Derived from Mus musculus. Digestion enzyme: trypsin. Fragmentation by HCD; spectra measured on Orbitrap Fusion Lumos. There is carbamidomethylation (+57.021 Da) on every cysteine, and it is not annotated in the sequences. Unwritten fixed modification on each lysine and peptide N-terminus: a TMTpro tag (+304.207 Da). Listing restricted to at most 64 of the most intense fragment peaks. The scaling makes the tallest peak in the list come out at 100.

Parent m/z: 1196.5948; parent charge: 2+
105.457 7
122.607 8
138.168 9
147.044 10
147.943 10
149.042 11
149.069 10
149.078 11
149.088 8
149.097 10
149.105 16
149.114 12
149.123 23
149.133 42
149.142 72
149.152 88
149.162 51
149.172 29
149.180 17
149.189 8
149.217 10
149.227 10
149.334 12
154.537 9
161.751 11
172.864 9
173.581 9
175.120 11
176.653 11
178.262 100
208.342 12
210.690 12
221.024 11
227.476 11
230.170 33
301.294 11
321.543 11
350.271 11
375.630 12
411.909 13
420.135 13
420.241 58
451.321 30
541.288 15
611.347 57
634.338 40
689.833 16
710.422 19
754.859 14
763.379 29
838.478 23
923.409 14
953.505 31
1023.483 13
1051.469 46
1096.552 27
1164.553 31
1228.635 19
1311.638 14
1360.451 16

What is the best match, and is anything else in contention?
DVDECQLFQDQVCK
Chance of being right: 0.99

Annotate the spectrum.
y1 451.32
y2 611.35
y3 710.42
y4 838.48
y5 953.51
y7 1228.64
b1 420.24
b3 634.34
b4 763.38
b5 923.41
b6 1051.47
b7 1164.55

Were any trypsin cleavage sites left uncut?
There are none.

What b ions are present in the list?
b1, b3, b4, b5, b6 and b7.